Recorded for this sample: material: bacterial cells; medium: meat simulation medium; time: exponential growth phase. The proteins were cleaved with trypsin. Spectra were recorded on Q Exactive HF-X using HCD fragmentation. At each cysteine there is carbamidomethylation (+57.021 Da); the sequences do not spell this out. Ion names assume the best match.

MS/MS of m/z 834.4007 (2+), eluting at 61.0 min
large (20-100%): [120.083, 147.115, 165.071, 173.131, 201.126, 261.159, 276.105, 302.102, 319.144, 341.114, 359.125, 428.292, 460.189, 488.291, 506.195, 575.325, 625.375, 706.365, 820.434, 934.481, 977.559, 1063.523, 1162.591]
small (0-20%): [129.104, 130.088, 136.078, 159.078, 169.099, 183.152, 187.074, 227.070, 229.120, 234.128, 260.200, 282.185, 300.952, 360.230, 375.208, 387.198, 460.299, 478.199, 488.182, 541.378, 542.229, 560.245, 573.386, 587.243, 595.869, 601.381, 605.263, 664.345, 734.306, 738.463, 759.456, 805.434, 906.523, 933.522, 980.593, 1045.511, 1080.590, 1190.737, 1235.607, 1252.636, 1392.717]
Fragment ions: 120.083 -> F immonium | 129.104 -> y1-18 | 130.088 -> y1-17 | 147.115 -> y1 | 227.070 -> b2-18 | 229.120 -> int VE | 261.159 -> y2 | 341.114 -> b3-18 | 359.125 -> b3 | 360.230 -> y3 | 478.199 -> a4 | 488.182 -> b4-18 | 488.291 -> y4 | 506.195 -> b4 | 575.325 -> y5 | 605.263 -> b5 | 706.365 -> y6 | 734.306 -> b6 | 805.434 -> y7 | 934.481 -> y8 | 1045.511 -> y9-18 | 1063.523 -> y9 | 1162.591 -> y10
Best hit: EDNFVEEVMSQVNK
Certainty: 0.90
Modifications: none; Chemical formula: C70H110N18O27S; Error: +21.6 ppm; Share of listed intensity explained: 43%; Backbone bonds with an ion: 11 of 13; Neutral mass: 1666.787 Da; Order taken from the database: E1-N3
Probable co-eluting peptide: SIYDPIELLPQVGPK (2+), giving 201.126 -> b2 | 625.375 -> y6 | 738.463 -> y7 | 980.593 -> y9 | 1190.737 -> y11